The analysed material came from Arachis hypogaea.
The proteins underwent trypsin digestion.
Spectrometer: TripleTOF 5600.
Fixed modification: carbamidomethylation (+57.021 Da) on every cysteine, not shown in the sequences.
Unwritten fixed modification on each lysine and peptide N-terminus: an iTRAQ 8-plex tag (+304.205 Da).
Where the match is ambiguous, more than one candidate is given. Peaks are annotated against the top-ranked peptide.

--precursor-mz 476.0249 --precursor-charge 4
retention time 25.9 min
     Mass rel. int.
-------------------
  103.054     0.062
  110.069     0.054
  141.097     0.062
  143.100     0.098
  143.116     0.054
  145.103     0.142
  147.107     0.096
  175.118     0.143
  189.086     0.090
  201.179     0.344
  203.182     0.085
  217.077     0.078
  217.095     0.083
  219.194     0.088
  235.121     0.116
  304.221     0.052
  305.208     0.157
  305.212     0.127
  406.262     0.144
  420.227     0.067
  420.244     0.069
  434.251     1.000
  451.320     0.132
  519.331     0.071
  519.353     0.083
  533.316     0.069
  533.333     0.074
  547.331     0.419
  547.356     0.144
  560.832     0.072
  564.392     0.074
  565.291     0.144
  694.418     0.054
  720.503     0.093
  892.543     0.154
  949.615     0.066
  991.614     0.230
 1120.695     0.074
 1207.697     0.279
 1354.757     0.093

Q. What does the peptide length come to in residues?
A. The peptide has 11 residues.

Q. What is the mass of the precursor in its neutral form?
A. 1900.070 Da, where the mass equals 4 times (m/z − 1.00728).

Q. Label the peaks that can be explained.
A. {"175.118": "y1 +R", "720.503": "y3 +LK", "892.543": "y5 +GD", "991.614": "y6 +V", "560.832": "y7 2+ +E", "1207.697": "y8 +S", "1354.757": "y9 +F", "434.251": "b1 +E", "547.331": "b2 +L", "694.418": "b3 +F", "406.262": "a1", "519.353": "a2", "305.212": "cleaved tag"}

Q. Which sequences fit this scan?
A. ELFSEVGDLKR
Match confidence: 0.99
Close rivals: n/a

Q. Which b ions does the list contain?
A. b1, b2 and b3.

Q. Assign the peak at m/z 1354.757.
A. m/z: 1354.757 | Ion: y9 | Description: the last 9 residues (FSEVGDLKR), charge 1+